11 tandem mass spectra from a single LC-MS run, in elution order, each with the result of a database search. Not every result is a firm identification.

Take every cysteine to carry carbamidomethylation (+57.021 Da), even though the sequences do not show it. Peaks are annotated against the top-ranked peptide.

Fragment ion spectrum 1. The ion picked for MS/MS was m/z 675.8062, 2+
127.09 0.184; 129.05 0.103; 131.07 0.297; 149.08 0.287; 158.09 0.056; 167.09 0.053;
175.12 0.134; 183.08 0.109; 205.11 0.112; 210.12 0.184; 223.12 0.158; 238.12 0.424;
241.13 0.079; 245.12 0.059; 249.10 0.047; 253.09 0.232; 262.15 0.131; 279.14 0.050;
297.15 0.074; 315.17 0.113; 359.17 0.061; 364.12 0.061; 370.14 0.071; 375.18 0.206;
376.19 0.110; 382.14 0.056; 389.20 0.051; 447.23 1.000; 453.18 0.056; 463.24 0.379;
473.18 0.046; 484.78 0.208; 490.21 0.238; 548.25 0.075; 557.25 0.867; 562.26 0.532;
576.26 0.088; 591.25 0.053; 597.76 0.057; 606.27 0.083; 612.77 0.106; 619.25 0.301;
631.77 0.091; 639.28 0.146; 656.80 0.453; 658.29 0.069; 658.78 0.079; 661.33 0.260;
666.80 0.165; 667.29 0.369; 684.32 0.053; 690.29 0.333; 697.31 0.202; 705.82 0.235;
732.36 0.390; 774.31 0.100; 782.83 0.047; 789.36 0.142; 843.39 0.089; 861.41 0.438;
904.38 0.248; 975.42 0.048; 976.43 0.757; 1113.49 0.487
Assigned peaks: no assignments
Possible peptides: no peptide assigned
Measured neutral mass: 1349.598 Da

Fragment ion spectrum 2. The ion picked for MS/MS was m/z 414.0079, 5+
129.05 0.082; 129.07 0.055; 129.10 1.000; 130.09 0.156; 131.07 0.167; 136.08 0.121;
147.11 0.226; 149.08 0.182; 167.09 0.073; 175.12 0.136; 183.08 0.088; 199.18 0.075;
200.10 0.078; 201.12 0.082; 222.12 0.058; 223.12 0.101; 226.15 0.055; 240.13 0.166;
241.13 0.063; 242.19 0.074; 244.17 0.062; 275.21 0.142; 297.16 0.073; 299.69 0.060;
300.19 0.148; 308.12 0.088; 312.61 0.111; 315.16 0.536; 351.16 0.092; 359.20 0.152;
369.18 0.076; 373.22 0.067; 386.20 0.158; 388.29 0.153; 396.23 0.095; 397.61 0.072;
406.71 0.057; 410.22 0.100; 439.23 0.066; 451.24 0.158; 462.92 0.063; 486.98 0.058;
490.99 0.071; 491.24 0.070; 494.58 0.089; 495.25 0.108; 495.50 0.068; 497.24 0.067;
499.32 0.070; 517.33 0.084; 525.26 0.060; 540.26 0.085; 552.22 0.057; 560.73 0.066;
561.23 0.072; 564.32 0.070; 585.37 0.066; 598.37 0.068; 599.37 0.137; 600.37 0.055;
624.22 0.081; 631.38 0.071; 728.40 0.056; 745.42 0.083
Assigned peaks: 147.11 y1, 275.21 y2, 388.29 y3, 517.33 y4, 631.38 y5, 745.42 y6, 494.58 y12+++, 200.10 b2, 129.10 y1-H2O, 130.09 y1-NH3, 499.32 y4-H2O, 728.40 y6-NH3, 183.08 b2-NH3, 439.23 b4-H2O
Possible peptides:
1. AQKEQPCNHDINNELKK, 0.99
Intensity explained: 32% | Backbone bonds with an ion: 8 of 16 | Species: Mus musculus | Measured neutral mass: 2065.003 Da

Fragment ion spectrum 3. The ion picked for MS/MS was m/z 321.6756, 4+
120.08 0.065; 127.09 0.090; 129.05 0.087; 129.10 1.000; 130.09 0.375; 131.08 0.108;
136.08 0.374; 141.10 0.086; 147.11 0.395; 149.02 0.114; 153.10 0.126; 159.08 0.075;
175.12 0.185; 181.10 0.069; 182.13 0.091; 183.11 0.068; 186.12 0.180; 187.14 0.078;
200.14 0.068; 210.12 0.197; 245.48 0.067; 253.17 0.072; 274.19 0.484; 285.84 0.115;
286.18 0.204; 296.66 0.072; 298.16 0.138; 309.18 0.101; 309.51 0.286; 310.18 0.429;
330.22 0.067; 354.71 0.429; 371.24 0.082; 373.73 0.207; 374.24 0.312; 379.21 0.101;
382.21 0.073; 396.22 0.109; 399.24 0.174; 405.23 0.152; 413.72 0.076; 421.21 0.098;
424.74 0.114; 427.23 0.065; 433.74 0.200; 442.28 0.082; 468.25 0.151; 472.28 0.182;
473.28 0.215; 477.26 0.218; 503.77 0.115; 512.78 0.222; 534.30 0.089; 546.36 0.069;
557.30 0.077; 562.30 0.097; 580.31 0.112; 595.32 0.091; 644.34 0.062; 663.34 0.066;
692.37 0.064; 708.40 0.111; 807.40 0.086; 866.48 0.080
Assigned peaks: 147.11 y1, 310.18 y2, 595.32 y4, 298.16 y4++, 708.40 y5, 354.71 y5++, 405.23 y6++, 866.48 y7, 433.74 y7++, 477.26 y8++, 512.78 y9++, 129.10 y1-H2O, 130.09 y1-NH3, 421.21 y3-H2O, 396.22 y6-H2O++, 424.74 y7-H2O++, 468.25 y8-H2O++, 503.77 y9-H2O++, 371.24 TLR internal, 399.24 LRE internal, 562.30 LREY internal, 136.08 immonium Y
Possible peptides:
1. MKASGTLREYK, 0.99
Intensity explained: 50% | Backbone bonds with an ion: 8 of 10 | Species: Mus musculus | Measured neutral mass: 1282.673 Da

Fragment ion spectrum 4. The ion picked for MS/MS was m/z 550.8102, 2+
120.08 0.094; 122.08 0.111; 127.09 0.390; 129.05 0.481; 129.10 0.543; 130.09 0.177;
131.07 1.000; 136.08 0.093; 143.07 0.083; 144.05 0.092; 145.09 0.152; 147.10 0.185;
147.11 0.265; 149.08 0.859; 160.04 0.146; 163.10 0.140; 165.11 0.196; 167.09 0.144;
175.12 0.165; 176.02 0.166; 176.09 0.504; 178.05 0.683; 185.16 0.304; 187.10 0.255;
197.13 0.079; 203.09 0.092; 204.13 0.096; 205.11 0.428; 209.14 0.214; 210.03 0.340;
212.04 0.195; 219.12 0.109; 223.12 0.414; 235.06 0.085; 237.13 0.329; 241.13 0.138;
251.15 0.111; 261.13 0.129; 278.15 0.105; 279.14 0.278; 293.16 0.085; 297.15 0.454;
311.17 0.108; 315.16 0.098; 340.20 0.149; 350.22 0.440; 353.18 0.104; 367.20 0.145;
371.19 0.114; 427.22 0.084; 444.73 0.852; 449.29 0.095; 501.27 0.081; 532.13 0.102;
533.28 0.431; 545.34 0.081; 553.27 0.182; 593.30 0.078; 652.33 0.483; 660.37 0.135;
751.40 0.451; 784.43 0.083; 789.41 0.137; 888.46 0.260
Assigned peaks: 147.11 y1, 278.15 y2, 553.27 y5, 652.33 y6, 751.40 y7, 888.46 y8, 444.73 y8++, 501.27 y9++, 350.22 b3, 449.29 b4, 129.10 y1-H2O, 130.09 y1-NH3, 367.20 y7-H2O++, 185.16 a2
Possible peptides:
1. VIHVVSSTMK, 0.99
Intensity explained: 28% | Backbone bonds with an ion: 7 of 9 | Species: Mus musculus | Measured neutral mass: 1099.606 Da

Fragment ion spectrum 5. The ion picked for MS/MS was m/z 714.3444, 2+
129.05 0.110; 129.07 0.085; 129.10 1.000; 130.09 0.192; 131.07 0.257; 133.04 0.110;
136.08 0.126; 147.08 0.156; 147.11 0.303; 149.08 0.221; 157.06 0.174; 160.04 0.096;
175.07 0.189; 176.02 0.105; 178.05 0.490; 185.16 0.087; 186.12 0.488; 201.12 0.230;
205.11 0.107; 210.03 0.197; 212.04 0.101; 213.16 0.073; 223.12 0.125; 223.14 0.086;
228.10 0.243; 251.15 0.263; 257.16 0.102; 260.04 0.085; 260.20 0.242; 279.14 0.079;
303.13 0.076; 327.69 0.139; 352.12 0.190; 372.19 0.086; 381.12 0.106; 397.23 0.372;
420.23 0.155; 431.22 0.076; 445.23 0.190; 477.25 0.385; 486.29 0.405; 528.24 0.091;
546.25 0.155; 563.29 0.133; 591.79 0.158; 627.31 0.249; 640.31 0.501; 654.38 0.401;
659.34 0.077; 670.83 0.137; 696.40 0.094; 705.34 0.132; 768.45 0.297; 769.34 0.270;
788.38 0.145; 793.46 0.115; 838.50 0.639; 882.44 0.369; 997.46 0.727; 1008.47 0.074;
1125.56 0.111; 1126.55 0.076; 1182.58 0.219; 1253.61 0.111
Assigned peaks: 147.11 y1, 260.20 y2, 420.23 y3, 477.25 y4, 640.31 y5, 882.44 y7, 997.46 y8, 1125.56 y9, 563.29 y9++, 1182.58 y10, 591.79 y10++, 1253.61 y11, 627.31 y11++, 670.83 y12++, 175.07 b2, 303.13 b4, 431.22 b5, 546.25 b6, 659.34 b7, 788.38 b8, 1008.47 b10, 129.10 y1-H2O, 130.09 y1-NH3, 157.06 b2-H2O, 228.10 b3-H2O, 528.24 b6-H2O, 147.08 a2, 705.34 precursor-H2O++, 129.07 AG internal, 186.12 GK internal, 257.16 AGK internal, 372.19 AGKD internal, 381.12 YGC internal, 133.04 immonium C(cam), 136.08 immonium Y
Possible peptides:
1. SSAGKDLEYGCLK, 0.99
Intensity explained: 57% | Backbone bonds with an ion: 12 of 12 | Species: Mus musculus | Measured neutral mass: 1426.674 Da

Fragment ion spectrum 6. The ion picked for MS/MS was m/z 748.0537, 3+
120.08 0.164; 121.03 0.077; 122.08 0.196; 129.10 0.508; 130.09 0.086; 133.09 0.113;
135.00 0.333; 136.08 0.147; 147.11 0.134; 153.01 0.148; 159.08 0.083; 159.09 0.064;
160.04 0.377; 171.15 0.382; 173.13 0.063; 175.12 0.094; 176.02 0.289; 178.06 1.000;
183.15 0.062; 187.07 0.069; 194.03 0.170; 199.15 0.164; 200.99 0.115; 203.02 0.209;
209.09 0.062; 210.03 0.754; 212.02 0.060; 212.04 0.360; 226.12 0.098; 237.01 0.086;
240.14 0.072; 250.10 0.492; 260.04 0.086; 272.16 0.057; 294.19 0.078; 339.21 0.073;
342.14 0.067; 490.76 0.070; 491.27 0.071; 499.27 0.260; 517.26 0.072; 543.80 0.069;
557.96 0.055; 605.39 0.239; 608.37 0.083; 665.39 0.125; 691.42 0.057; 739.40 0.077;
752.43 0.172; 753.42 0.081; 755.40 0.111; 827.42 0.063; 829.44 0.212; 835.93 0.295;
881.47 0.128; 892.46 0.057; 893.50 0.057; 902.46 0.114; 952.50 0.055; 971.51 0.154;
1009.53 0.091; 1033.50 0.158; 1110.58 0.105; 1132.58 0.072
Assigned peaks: 147.11 y1, 608.37 y5, 665.39 y6, 752.43 y7, 881.47 y8, 1009.53 y9, 1110.58 y10, 739.40 b6, 902.46 b7, 1033.50 b8, 517.26 b8++, 1132.58 b9, 129.10 y1-H2O, 130.09 y1-NH3, 136.08 immonium Y, 159.09 immonium W
Possible peptides:
1. GWRLPEYMVTQESGPAHRK, 0.90
Intensity explained: 20% | Backbone bonds with an ion: 10 of 18 | Species: Mus musculus | Measured neutral mass: 2241.139 Da

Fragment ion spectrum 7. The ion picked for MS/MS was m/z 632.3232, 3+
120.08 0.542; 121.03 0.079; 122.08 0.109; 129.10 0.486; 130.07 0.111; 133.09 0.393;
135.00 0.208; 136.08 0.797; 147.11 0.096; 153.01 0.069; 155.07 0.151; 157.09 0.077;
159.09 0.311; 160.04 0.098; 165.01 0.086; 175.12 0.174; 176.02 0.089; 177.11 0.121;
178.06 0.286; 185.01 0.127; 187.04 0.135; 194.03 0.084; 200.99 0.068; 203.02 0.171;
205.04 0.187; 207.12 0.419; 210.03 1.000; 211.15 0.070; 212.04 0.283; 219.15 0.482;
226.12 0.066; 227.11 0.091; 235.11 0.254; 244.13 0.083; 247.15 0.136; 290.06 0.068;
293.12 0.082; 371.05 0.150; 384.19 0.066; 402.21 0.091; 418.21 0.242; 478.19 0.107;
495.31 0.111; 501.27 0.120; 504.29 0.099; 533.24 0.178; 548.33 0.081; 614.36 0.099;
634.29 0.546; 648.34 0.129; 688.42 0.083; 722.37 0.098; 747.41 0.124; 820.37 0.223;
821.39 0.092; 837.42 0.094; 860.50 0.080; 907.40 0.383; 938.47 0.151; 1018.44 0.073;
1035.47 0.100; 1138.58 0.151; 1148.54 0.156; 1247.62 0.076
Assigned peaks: 175.12 y1, 418.21 y3, 533.24 y4, 634.29 y5, 820.37 y6, 907.40 y7, 1035.47 y8, 1148.54 y9, 1247.62 y10, 247.15 b2, 648.34 b6, 747.41 b7, 860.50 b8, 1018.44 y8-NH3, 219.15 a2, 120.08 immonium F, 159.09 immonium W
Possible peptides:
1. VFSDKAVLQSWTDNER, 0.90
Intensity explained: 33% | Backbone bonds with an ion: 10 of 15 | Species: Mus musculus | Measured neutral mass: 1893.948 Da

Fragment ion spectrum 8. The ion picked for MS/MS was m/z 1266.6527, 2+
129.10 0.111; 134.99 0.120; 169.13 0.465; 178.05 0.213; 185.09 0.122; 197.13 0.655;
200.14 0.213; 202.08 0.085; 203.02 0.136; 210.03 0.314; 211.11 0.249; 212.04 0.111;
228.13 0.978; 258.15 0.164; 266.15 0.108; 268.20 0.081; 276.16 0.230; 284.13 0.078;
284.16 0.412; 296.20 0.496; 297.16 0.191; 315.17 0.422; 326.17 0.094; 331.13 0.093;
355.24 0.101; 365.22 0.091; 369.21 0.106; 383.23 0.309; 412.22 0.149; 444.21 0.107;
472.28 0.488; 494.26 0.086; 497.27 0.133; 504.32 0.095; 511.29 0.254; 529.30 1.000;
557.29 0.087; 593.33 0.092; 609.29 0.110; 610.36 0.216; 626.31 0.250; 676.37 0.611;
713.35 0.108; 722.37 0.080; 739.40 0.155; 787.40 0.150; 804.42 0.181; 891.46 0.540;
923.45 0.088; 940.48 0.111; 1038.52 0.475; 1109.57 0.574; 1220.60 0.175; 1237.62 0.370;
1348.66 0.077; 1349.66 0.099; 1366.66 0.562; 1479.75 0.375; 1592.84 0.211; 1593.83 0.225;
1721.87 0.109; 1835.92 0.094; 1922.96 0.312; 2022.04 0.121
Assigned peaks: 276.16 y2, 472.28 y4, 529.30 y5, 676.37 y6, 804.42 y7, 891.46 y8, 1038.52 y9, 1109.57 y10, 1237.62 y11, 1366.66 y12, 1479.75 y13, 1592.84 y14, 1721.87 y15, 1835.92 y16, 1922.96 y17, 2022.04 y18, 228.13 b2, 315.17 b3, 412.22 b4, 511.29 b5, 610.36 b6, 940.48 b9, 129.10 y1-H2O, 258.15 y2-H2O, 787.40 y7-NH3, 1220.60 y11-NH3, 1348.66 y12-H2O, 211.11 b2-NH3, 297.16 b3-H2O, 494.26 b5-NH3, 593.33 b6-NH3, 923.45 b9-NH3, 200.14 a2, 169.13 PV-CO internal, 185.09 SP internal, 197.13 PV internal, 202.08 SN internal, 266.15 SPV-H2O internal, 284.16 SPV internal, 296.20 PVV internal, 326.17 PVE internal, 331.13 SNE internal, 383.23 SPVV internal, 444.21 SNEL internal, 497.27 PVVSN internal, 626.31 PVVSNE internal, 1349.66 y12-H2O isotope, 1593.83 y14 isotope
Possible peptides:
1. NLSPVVSNELLEQAFSQFGPVEK, 0.99
Intensity explained: 87% | Backbone bonds with an ion: 19 of 22 | Species: Mus musculus | Measured neutral mass: 2531.291 Da

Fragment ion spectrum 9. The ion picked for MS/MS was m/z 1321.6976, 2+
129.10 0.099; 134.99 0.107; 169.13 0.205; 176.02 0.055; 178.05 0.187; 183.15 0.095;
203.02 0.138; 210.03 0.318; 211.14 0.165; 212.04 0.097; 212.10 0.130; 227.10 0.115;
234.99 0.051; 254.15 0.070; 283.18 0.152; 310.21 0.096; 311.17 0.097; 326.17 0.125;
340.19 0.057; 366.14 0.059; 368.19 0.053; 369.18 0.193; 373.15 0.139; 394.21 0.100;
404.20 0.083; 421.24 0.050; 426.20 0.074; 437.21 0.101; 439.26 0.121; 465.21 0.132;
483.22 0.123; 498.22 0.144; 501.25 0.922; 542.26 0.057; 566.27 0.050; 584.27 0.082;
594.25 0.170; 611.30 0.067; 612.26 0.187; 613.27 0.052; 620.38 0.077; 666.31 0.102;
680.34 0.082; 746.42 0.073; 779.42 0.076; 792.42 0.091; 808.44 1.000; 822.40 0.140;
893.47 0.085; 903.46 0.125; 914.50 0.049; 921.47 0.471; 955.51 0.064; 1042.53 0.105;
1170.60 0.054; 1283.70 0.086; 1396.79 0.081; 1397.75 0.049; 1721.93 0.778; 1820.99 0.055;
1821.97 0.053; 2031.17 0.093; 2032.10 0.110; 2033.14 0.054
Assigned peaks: 404.20 y3, 501.25 y4, 808.44 y7, 955.51 y8, 1042.53 y9, 1170.60 y10, 1721.93 y15, 1820.99 y16, 212.10 b3, 311.17 b4, 368.19 b5, 483.22 b6, 612.26 b7, 822.40 b9, 921.47 b10, 129.10 y1-H2O, 465.21 b6-H2O, 594.25 b7-H2O, 903.46 b10-H2O, 283.18 a4, 584.27 a7, 893.47 a10, 183.15 PL-CO internal, 211.14 PL internal, 227.10 EP internal, 254.15 GPV internal, 310.21 PLV internal, 326.17 VPE internal, 369.18 PVGD internal, 439.26 EPLV internal, 498.22 PVGDE internal
Possible peptides:
1. GGPVGDEPLVPEVILQSFPPLPPCK, 0.99
Intensity explained: 67% | Backbone bonds with an ion: 13 of 24 | Species: Mus musculus | Measured neutral mass: 2641.381 Da

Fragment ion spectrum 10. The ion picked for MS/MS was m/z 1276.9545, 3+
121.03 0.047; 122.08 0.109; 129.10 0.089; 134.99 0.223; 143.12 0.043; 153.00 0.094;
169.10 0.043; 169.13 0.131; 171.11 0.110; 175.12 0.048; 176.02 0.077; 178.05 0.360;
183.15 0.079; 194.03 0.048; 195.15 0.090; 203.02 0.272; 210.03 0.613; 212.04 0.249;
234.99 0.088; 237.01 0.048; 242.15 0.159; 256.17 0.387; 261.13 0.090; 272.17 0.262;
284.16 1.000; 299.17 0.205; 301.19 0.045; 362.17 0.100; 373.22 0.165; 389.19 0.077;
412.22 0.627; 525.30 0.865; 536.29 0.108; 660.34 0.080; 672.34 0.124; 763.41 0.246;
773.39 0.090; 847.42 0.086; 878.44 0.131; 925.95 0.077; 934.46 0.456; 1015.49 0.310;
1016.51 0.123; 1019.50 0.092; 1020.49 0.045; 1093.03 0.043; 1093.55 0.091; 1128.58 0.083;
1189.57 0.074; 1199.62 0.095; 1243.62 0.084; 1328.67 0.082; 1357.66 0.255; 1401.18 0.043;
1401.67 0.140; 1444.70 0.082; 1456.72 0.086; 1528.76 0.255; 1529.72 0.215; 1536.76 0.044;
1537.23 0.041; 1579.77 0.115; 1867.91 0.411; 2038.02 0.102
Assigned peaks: 175.12 y1, 272.17 y2, 373.22 y3, 536.29 y4, 763.41 y6, 878.44 y7, 1015.49 y8, 1128.58 y9, 1199.62 y10, 1328.67 y11, 1456.72 y12, 1867.91 y15, 934.46 y15++, 2038.02 y17, 1019.50 y17++, 1093.03 y18++, 1243.62 y21++, 1357.66 y23++, 1401.18 y24++, 1444.70 y25++, 1528.76 y27++, 284.16 b3, 412.22 b4, 525.30 b5, 672.34 b6, 773.39 b7, 925.95 y15-NH3++, 256.17 a3, 143.12 GL-CO internal, 169.10 PA internal, 171.11 GL internal, 242.15 LQ internal, 261.13 LM(+15.99) internal, 299.17 GLQ internal, 362.17 LM(+15.99)T internal, 389.19 QLM(+15.99) internal
Possible peptides:
1. (+42.01)-AGLQLM(+15.99)TPASSPMGPFFGLPWQQEAIHDNIYTPR, 0.99
Intensity explained: 67% | Backbone bonds with an ion: 23 of 33 | Species: Mus musculus | Measured neutral mass: 3827.842 Da

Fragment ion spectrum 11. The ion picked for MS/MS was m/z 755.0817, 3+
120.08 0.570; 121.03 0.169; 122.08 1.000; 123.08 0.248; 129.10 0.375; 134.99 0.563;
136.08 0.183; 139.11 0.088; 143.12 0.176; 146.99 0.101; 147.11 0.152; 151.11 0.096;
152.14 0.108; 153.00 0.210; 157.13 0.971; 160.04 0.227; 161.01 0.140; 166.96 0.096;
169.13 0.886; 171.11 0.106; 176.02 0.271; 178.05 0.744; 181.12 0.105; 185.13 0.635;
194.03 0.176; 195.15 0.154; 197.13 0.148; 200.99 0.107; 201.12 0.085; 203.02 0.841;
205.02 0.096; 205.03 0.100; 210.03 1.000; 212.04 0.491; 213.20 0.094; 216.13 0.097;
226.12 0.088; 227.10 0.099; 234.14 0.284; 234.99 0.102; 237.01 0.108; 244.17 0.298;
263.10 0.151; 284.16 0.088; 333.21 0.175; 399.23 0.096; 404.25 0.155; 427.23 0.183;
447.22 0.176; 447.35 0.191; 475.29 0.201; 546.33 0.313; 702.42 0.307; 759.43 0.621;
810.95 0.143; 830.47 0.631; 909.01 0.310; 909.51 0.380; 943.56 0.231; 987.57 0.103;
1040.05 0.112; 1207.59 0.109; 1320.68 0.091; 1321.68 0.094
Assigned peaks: 147.11 y1, 234.14 y2, 333.21 y3, 404.25 y4, 475.29 y5, 546.33 y6, 702.42 y8, 759.43 y9, 830.47 y10, 943.56 y11, 810.95 y17++, 909.01 y19++, 185.13 b2, 447.22 b4, 1207.59 b11, 1320.68 b12, 129.10 y1-H2O, 216.13 y2-H2O, 157.13 a2, 284.16 PVS internal, 120.08 immonium F, 909.51 y19++ isotope, 1321.68 b12 isotope
Possible peptides:
1. ALFDPVSFSKDLLAGGVAAAVSK, 0.99
Intensity explained: 41% | Backbone bonds with an ion: 14 of 22 | Species: Mus musculus | Measured neutral mass: 2262.223 Da

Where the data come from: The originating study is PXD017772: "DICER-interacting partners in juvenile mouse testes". Species: Mus musculus. The peptides come from proteins digested with trypsin. The peptide ions were fragmented by HCD; the mass spectrometer was Q Exactive HF-X.